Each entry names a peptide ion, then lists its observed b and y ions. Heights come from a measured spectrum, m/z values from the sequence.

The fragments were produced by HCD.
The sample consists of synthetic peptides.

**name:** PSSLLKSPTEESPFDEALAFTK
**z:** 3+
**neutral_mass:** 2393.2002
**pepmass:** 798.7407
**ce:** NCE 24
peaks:
147.113:3 (y1), 185.092:13 (b2), 248.160:7 (y2), 272.124:5 (b3), 357.213:4 (b7++), 385.208:10 (b4),
395.229:9 (y3), 466.266:14 (y4), 498.292:14 (b5), 520.785:4 (b10++), 569.793:100 (y10++), 579.350:7 (y5),
585.306:25 (b11++), 613.309:18 (y11++), 626.387:5 (b6), 628.822:48 (b12++), 650.387:8 (y6), 677.348:7 (b13++),
713.419:7 (b7), 779.430:10 (y7), 808.396:8 (b15++), 841.401:9 (y15++), 884.917:9 (y16++), 894.457:21 (y8),
911.520:5 (b9), 948.965:10 (y17++), 964.978:6 (b18++), 1005.507:9 (y18++), 1040.562:4 (b10), 1041.525:16 (y9),
1105.565:13 (y20++), 1138.578:60 (y10), 1149.081:13 (y21++), 1169.605:10 (b11), 1225.610:11 (y11), 1256.637:26 (b12),
1354.652:5 (y12)

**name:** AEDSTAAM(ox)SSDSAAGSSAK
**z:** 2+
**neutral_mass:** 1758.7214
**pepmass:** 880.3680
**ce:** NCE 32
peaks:
147.113:11 (y1), 201.087:43 (b2), 218.150:9 (y2), 305.182:25 (y3), 316.114:49 (b3), 392.214:14 (y4),
403.146:14 (b4), 449.235:55 (y5), 504.194:10 (b5), 520.273:46 (y6), 557.738:3 (y12++), 575.231:23 (b6),
591.310:18 (y7), 646.268:12 (b7), 678.342:35 (y8), 793.369:23 (y9), 880.401:50 (y10), 967.433:100 (y11),
1114.468:69 (y12), 1185.505:79 (y13), 1256.542:44 (y14), 1357.590:12 (y15), 1444.622:3 (y16)

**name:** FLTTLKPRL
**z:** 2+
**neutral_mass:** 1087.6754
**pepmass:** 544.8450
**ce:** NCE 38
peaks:
132.102:2 (y1), 257.179:1 (y4++), 261.160:28 (b2), 288.203:2 (y2), 313.721:3 (y5++), 362.207:4 (b3),
364.245:11 (y6++), 385.256:36 (y3), 414.769:17 (y7++), 471.311:7 (y8++), 479.298:2 (b8++), 513.351:38 (y4),
626.435:35 (y5), 727.482:41 (y6), 828.530:100 (y7), 941.614:9 (y8)

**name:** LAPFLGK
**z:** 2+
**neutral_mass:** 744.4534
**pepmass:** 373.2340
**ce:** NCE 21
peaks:
147.113:1 (y1), 185.128:31 (b2), 204.134:2 (y2), 281.173:100 (y5++), 282.181:1 (b3), 316.692:2 (y6++),
317.218:6 (y3), 429.250:1 (b4), 464.287:5 (y4), 542.334:1 (b5), 561.340:84 (y5), 632.377:8 (y6)

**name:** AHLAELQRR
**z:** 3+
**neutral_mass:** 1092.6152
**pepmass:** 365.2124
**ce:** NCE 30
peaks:
166.114:1 (y2++), 175.119:12 (y1), 209.103:34 (b2), 230.143:1 (y3++), 286.685:15 (y4++), 322.187:5 (b3),
331.220:1 (y2), 351.206:3 (y5++), 386.725:38 (y6++), 393.224:1 (b4), 443.267:100 (y7++), 459.279:1 (y3),
511.796:6 (y8++), 522.267:1 (b5), 572.363:1 (y4), 701.405:1 (y5), 772.442:1 (y6)

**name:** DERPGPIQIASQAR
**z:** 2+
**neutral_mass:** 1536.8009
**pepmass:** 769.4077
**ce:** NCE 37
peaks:
175.119:24 (y1), 245.077:8 (b2), 246.156:4 (y2), 383.198:2 (b7++), 401.178:27 (b3), 447.227:8 (b8++),
461.247:6 (y4), 492.285:5 (y9++), 498.231:1 (b4), 503.769:3 (b9++), 520.796:1 (y10++), 532.284:11 (y5),
539.288:1 (b10++), 555.252:2 (b5), 569.322:21 (y11++), 645.368:10 (y6), 647.373:20 (y12++), 682.352:1 (b13++),
711.894:100 (y13++), 765.389:6 (b7), 773.426:14 (y7), 886.510:3 (y8), 893.448:11 (b8), 983.563:9 (y9),
1006.532:3 (b9), 1040.585:8 (y10), 1077.569:4 (b10), 1137.637:44 (y11), 1164.601:3 (b11), 1292.659:2 (b12),
1363.696:1 (b13)

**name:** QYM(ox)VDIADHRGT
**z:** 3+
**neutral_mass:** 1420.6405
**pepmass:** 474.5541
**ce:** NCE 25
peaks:
120.066:3 (y1), 177.087:1 (y2), 235.627:15 (y4++), 292.129:4 (b2), 293.141:8 (y5++), 328.659:28 (y6++),
333.188:4 (y3), 385.201:50 (y7++), 439.165:2 (b3), 442.715:90 (y8++), 470.247:20 (y4), 492.249:100 (y9++),
538.233:1 (b4), 565.767:54 (y10++), 585.274:23 (y5), 647.298:9 (y11++), 651.798:1 (b11++), 653.260:5 (b5),
656.311:18 (y6), 766.344:2 (b6), 769.395:3 (y7), 884.422:2 (y8), 983.490:1 (y9)